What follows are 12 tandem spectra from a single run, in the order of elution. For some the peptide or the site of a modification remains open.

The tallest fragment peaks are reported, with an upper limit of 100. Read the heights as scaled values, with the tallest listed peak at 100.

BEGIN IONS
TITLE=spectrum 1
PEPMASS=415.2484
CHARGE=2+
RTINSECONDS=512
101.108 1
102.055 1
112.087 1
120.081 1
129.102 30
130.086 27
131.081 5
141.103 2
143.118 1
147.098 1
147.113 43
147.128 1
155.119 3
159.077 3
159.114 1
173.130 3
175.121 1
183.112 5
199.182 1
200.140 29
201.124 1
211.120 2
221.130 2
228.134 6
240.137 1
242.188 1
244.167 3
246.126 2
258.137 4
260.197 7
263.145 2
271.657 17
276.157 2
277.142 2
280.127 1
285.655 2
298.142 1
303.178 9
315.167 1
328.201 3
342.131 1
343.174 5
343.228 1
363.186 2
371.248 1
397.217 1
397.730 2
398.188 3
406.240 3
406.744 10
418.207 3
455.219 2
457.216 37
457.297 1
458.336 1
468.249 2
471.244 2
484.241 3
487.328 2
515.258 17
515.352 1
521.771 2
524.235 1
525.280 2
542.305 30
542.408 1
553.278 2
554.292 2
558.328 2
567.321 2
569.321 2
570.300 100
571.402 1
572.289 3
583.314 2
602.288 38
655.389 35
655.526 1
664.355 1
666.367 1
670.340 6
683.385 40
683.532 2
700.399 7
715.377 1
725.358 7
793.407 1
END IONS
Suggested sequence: ARDNLIK (prob. 0.40)
Ions assigned:
ion	m/z
y1+	147.113
y2+	260.197
y4+	487.328
y4++	244.167
b3+	343.174
b4+	457.216
b5+	570.300
b5++	285.655
b6+	683.385
y1-H2O+	129.102
y1-NH3+	130.086
y2-H2O+	242.188
b2-NH3+	211.120
b5-NH3+	553.278
b5-NH3++	277.142
a5+	542.305
a6+	655.389
precursor-H2O++	406.240
int NL-CO	200.140
int NL	228.134
K immonium	101.108
R-NH3 immonium	112.087

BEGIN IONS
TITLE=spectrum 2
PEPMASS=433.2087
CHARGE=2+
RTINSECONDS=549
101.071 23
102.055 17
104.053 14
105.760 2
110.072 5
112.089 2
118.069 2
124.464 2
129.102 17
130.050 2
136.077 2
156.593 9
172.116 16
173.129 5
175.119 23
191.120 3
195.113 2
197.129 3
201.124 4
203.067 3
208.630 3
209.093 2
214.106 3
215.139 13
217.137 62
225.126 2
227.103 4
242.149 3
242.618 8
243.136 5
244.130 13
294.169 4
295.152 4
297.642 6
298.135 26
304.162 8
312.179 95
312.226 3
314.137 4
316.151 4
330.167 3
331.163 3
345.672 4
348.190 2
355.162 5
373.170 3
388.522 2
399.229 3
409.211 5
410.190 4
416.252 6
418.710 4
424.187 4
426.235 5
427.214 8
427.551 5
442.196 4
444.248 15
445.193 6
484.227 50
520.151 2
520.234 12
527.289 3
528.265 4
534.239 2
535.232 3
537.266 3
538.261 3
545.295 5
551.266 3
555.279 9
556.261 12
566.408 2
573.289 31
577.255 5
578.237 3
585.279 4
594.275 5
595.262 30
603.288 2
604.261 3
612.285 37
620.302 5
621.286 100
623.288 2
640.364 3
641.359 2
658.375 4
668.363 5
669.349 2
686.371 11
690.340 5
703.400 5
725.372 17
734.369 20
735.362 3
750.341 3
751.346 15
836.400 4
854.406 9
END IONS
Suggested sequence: MITSEER (prob. 0.80)
Ions assigned:
ion	m/z
y1+	175.119
y2+	304.162
y4+	520.234
y5+	621.286
y6+	734.369
y5-NH3+	604.261
a2+	217.137
E immonium	102.055
M immonium	104.053
R-NH3 immonium	112.089
Likely also present: KDSIELQGDHR, 3+, precursor 433.22. Ions: b2+ 244.130, y2+ 312.179, b3+ 331.163, b4+ 444.248, y4+ 484.227, b5+ 573.289, y5+ 612.285, b6+ 686.371, y6+ 725.372

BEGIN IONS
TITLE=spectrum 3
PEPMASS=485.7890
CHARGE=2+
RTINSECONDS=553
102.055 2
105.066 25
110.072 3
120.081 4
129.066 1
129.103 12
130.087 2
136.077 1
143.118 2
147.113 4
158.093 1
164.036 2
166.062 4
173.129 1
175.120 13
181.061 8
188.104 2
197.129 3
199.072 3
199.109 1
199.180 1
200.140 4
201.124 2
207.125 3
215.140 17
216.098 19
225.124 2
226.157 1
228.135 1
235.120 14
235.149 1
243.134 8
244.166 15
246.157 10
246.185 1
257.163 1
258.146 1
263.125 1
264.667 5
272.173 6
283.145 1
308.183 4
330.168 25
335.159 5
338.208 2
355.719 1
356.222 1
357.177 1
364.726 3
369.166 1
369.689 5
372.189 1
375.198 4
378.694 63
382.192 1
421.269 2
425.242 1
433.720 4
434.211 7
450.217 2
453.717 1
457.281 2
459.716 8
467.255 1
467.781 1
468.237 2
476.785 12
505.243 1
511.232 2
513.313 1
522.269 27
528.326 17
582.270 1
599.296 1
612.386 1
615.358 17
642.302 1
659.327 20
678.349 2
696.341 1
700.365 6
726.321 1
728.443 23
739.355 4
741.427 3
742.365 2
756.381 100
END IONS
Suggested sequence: EILSPQKR (prob. 0.70)
Ions assigned:
ion	m/z
y1+	175.120
y4+	528.326
y4++	264.667
y5+	615.358
y5++	308.183
y6+	728.443
y6++	364.726
y7++	421.269
b2+	243.134
b3+	356.222
y1-NH3+	158.093
y6-H2O++	355.719
b2-H2O+	225.124
b3-H2O+	338.208
b4-H2O+	425.242
a1+	102.055
a2+	215.140
precursor-H2O++	476.785
Likely also present: SQPHFEAR, 2+, precursor 486.24. Ions: b2+ 216.098, y2+ 246.157, y3+ 375.198, y4+ 522.269, y5+ 659.327, b6+ 726.321, y6+ 756.381

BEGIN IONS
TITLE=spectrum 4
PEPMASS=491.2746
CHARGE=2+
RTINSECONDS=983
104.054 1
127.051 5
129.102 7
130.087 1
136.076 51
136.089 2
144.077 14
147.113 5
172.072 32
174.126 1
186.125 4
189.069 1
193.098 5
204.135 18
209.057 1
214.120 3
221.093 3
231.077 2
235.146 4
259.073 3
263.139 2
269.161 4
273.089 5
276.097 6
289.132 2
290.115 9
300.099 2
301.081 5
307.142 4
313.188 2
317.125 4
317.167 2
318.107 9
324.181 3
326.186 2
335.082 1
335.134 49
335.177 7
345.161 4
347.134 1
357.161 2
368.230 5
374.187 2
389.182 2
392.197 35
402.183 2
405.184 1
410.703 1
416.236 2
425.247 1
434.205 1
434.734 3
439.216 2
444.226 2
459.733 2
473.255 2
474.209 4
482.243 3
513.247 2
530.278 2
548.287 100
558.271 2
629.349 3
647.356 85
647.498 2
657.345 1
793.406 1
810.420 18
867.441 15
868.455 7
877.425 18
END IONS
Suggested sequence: none found
Part of the spectrum fits: NGYVGVGMGK, 2+, precursor 491.25. Ions: y1+ 147.113, b2+ 172.072, y2+ 204.135, b3+ 335.134, y3+ 335.177, y4+ 392.197, b4+ 434.205, y6+ 548.287, y7+ 647.356, y8+ 810.420, y9+ 867.441

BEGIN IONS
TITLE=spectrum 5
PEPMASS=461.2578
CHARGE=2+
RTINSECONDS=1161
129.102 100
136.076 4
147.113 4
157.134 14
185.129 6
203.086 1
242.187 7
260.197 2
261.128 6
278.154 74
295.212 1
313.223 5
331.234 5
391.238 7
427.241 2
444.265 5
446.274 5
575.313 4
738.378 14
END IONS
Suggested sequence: no confident match

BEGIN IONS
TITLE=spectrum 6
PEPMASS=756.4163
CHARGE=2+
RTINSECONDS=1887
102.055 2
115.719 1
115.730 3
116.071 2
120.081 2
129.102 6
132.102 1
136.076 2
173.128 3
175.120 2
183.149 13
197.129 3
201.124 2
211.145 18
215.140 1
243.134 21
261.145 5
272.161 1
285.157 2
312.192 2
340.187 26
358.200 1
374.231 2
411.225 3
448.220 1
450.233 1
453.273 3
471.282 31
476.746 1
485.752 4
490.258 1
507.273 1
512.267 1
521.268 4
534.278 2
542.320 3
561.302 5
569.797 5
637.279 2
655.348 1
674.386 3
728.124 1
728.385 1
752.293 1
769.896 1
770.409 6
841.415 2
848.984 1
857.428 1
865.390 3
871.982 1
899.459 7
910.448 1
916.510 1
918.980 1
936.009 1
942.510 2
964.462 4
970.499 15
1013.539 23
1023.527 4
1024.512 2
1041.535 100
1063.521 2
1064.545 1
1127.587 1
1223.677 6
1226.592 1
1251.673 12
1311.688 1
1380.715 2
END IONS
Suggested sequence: no peptide assigned

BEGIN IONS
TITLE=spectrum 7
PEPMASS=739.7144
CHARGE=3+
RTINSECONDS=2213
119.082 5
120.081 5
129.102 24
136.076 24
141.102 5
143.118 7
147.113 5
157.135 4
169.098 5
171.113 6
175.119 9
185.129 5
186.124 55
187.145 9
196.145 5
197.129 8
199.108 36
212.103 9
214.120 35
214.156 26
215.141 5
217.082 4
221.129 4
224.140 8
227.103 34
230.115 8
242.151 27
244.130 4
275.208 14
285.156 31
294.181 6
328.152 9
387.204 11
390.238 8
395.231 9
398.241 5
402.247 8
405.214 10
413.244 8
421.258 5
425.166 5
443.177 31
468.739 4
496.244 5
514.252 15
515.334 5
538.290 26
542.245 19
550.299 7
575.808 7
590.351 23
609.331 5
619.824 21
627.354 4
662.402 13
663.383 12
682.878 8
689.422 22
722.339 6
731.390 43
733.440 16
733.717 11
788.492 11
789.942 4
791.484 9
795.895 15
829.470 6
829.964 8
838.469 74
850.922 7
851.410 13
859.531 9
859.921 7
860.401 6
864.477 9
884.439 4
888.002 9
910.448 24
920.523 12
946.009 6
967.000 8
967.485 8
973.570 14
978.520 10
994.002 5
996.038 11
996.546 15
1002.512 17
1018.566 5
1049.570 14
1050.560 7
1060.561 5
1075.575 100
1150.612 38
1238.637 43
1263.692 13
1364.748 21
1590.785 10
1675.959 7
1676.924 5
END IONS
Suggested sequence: none found
Part of the spectrum fits: QIYPNMAFLGVAR, 2+, precursor 740.40. Ions: y1+ 175.119, b2+ 242.151, y4+ 402.247, b3+ 405.214, y6+ 662.402, y7+ 733.440, y8+ 864.477, y9+ 978.520, y10+ 1075.575, y11+ 1238.637

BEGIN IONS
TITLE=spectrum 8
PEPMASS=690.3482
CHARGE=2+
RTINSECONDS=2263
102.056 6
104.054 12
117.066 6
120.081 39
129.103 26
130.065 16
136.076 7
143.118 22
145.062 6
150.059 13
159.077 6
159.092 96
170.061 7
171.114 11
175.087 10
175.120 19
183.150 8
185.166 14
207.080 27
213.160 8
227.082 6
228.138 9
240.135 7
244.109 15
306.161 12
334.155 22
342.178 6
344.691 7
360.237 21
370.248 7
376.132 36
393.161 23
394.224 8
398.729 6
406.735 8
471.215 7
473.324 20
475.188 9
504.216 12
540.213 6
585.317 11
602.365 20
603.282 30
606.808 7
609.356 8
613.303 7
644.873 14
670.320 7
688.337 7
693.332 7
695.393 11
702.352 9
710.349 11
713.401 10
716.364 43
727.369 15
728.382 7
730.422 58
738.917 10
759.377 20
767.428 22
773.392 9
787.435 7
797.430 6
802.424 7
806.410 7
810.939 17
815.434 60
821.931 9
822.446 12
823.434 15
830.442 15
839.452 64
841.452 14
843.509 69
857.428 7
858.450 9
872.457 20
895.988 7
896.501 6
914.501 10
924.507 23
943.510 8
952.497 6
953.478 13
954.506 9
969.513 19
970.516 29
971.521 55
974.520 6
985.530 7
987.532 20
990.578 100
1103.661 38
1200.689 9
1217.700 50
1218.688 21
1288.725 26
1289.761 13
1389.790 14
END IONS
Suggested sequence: QKIENNIFWGM (prob. 0.85)
Modifications: none
Ions assigned:
ion	m/z
y1+	150.059
y2+	207.080
y3+	393.161
b3+	370.248
b6+	727.369
b8+	987.532
b2-NH3+	240.135
b6-NH3+	710.349
b7-H2O+	822.446
b7-NH3+	823.434
b8-H2O+	969.513
b8-NH3+	970.516
b10-H2O++	606.808
E immonium	102.056
M immonium	104.054
F immonium	120.081
W immonium	159.092
Likely also present: LVKDEMVVGLGSGSTANLFIQELGKR, 4+, precursor 691.13. Ions: y1+ 175.120, b2+ 213.160, y3+ 360.237, y4+ 473.324, y5+ 602.365, b6+ 716.364, y6+ 730.422, b7+ 815.434, y7+ 843.509, b8+ 914.501, b9+ 971.521, y8+ 990.578, y9+ 1103.661, y10+ 1217.700, y12+ 1389.790

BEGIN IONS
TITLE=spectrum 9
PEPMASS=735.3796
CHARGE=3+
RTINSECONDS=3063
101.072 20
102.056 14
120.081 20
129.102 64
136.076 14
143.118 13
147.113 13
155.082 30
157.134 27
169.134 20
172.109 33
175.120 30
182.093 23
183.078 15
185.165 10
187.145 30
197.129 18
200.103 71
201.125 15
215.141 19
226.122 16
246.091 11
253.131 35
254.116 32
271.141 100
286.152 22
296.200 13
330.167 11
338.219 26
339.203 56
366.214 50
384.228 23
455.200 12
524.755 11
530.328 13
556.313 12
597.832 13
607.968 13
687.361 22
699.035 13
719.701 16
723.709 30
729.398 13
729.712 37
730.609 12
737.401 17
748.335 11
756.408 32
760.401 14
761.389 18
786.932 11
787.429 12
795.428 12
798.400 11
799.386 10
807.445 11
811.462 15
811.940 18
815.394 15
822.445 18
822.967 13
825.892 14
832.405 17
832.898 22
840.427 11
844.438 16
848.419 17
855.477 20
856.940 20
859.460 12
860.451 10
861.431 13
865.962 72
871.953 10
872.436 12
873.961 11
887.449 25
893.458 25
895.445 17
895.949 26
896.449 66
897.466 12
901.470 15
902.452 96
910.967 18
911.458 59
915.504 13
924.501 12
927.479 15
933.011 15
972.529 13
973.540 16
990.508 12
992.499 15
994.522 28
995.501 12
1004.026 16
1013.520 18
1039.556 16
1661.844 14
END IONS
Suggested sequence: no reliable match

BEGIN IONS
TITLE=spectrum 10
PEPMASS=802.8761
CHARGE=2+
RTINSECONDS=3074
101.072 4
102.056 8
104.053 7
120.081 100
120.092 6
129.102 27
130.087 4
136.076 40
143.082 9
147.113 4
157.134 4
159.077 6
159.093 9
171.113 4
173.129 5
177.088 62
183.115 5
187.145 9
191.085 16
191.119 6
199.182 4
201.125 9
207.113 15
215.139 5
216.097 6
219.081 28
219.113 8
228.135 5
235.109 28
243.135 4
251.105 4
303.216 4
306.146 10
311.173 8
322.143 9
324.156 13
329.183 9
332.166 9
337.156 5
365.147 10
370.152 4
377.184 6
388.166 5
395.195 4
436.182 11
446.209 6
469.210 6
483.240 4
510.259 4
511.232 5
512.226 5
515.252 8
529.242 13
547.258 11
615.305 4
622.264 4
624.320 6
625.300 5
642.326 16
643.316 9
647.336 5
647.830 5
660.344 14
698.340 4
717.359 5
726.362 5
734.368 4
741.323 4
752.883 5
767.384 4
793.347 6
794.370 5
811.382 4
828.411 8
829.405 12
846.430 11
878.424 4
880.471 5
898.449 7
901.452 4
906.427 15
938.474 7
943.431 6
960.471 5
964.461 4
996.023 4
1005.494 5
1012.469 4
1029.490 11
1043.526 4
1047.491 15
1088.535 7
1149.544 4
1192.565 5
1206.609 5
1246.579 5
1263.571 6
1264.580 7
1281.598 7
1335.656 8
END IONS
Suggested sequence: no peptide assigned

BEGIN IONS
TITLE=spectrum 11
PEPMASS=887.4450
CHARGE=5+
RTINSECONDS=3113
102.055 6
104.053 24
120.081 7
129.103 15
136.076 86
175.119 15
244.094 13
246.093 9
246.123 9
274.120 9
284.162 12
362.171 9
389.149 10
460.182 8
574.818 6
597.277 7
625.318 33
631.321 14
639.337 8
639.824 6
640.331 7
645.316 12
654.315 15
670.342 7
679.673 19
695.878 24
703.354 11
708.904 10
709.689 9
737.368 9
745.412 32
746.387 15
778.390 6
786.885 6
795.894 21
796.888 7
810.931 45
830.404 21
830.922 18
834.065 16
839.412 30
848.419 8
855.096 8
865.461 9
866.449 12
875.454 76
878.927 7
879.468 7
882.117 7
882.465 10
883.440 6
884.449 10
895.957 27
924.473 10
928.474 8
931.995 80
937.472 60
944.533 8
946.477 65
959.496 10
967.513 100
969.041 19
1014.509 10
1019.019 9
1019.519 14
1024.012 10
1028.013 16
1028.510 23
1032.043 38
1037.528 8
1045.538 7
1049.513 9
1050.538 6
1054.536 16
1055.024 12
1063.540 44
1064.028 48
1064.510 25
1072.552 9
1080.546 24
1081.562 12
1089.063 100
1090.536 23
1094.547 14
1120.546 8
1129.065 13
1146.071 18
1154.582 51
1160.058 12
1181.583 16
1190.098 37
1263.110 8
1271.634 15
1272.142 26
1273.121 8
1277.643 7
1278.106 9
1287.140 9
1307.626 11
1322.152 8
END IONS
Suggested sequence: ALM[Oxidation]AETSWSAHKPEKLDTLMDK[Acetyl]TIEGLVNTTM[Oxidation]LRNEER (prob. 0.55)
Ions assigned:
ion	m/z
y1+	175.119
y5+	703.354
y8+	1064.510
y12++	746.387
y14++	839.412
y15++	895.957
y16++	946.477
y16+++	631.321
y18++	1089.063
y19++	1154.582
b19++	1063.540
b20++	1129.065
b22++	1271.634
b23++	1322.152
y12-H2O++	737.368
y14-H2O++	830.404
y14-NH3++	830.922
y16-H2O++	937.472
y18-NH3++	1080.546
y19-NH3++	1146.071
b19-H2O++	1054.536
b19-NH3++	1055.024
b20-NH3++	1120.546
b22-NH3++	1263.110
E immonium	102.055
M immonium	104.053
b22++ isotope	1272.142

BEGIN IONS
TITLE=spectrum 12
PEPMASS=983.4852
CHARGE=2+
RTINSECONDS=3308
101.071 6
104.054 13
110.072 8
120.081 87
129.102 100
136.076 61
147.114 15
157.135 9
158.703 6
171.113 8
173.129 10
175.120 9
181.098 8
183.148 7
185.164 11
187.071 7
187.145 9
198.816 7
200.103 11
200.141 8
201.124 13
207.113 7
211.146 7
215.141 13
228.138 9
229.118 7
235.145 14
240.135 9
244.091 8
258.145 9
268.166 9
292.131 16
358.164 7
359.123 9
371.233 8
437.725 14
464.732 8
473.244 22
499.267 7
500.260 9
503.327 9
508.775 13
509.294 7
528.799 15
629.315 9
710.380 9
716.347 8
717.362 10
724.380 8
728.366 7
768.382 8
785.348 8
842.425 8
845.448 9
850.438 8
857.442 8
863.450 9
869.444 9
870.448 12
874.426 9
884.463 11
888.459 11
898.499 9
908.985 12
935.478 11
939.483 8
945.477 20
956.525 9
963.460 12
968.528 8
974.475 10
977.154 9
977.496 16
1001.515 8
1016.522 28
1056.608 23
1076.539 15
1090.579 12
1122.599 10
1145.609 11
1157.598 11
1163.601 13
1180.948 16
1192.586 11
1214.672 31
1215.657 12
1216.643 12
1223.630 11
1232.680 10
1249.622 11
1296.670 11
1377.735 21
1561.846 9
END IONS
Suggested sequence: not identified

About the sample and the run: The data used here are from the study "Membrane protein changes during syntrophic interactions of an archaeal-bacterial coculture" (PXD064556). The study's record names Nitratidesulfovibrio vulgaris str. Hildenborough and Methanococcus maripaludis S2. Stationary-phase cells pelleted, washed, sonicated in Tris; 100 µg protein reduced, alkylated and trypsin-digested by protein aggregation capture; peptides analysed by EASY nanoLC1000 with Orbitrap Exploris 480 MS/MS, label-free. Sample details: treatment: monoculture; material: whole cells; medium: CCMA medium, anaerobic, 37 °C; time: stationary phase. The peptides come from proteins digested with trypsin. Data were collected with HCD fragmentation on Orbitrap Exploris 480.